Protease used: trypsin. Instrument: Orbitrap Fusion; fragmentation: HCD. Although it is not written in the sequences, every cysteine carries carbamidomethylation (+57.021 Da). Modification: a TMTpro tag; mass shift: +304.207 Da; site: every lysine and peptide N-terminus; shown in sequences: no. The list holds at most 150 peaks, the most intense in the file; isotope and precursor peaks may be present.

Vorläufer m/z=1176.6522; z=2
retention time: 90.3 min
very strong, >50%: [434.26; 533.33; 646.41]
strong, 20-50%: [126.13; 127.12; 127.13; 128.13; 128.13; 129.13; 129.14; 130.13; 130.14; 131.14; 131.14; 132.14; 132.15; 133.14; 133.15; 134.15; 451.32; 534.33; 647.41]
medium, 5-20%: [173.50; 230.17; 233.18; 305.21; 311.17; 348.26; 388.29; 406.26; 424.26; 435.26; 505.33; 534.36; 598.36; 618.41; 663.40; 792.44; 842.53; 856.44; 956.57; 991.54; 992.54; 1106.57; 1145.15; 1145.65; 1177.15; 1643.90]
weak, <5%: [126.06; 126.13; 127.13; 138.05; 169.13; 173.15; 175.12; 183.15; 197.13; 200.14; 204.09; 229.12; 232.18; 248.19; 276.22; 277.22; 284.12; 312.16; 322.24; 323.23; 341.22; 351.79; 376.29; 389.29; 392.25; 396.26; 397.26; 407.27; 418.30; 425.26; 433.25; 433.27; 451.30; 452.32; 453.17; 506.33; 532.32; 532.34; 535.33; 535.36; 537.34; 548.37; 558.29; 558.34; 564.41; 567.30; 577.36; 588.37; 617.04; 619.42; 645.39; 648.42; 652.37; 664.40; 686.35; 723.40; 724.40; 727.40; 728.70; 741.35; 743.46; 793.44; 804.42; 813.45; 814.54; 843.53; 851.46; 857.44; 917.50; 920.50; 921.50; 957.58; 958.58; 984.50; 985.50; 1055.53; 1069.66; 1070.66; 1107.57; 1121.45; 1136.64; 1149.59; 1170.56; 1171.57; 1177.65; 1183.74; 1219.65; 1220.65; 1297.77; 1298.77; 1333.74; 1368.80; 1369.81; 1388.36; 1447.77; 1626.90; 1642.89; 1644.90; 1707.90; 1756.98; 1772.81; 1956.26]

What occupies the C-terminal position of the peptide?
That is lysine (K).

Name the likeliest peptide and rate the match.
EVIPVNILDAQEEM(ox)K
Estimated confidence: confident

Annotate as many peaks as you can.
y1+ +K 451.32, y2+ +M(ox) 598.36, y3+ +E 727.40, y4+ +E 856.44, y5+ +Q 984.50, y6+ +A 1055.53, y7+ +D 1170.56, b1+ +E 434.26, b2+ +V 533.33, b3+ +I 646.41, b4+ +P 743.46, b5+ +V 842.53, b6+ +N 956.57, b7+ +I 1069.66, b9+ +LD 1297.77, b10+ +A 1368.80, y2-CH4SO+ 534.36, y3-CH4SO+ 663.40, y4-CH4SO+ 792.44, y5-CH4SO+ 920.50, y6-CH4SO+ 991.54, y7-CH4SO+ 1106.57, y8-CH4SO+ 1219.65, y12-CH4SO+ 1642.89, a1+ 406.26, a2+ 505.33, a3+ 618.41, a5+ 814.54, internal PV-CO 169.13, internal PV 197.13, internal LD 229.12, internal PVN 311.17, internal NIL 341.22, internal IPVN 424.26, internal PVNIL 537.34, internal PVNILD 652.37, whole tag 305.21, tag reporter 126.13, tag reporter 126.13, tag reporter 127.12, tag reporter 127.13, tag reporter 127.13, tag reporter 128.13, tag reporter 128.13, tag reporter 129.13, tag reporter 129.14, tag reporter 130.13, tag reporter 130.14, tag reporter 131.14, tag reporter 131.14, tag reporter 132.14, tag reporter 132.15, tag reporter 133.14, tag reporter 133.15, tag reporter 134.15, a1+ isotope 407.27, internal IPVN isotope 425.26, b1+ isotope 435.26, y1+ isotope 452.32, a2+ isotope 506.33, b2+ isotope 534.33, b2+ 2nd isotope 535.33, y2-CH4SO+ isotope 535.36, a3+ isotope 619.42, b3+ isotope 647.41, b3+ 2nd isotope 648.42, y3-CH4SO+ isotope 664.40, y4-CH4SO+ isotope 793.44, b5+ isotope 843.53, y4+ isotope 857.44, y5-CH4SO+ isotope 921.50, b6+ isotope 957.58, b6+ 2nd isotope 958.58, y5+ isotope 985.50, y6-CH4SO+ isotope 992.54, b7+ isotope 1070.66, y7-CH4SO+ isotope 1107.57, y7+ isotope 1171.57, y8-CH4SO+ isotope 1220.65, b9+ isotope 1298.77, b10+ isotope 1369.81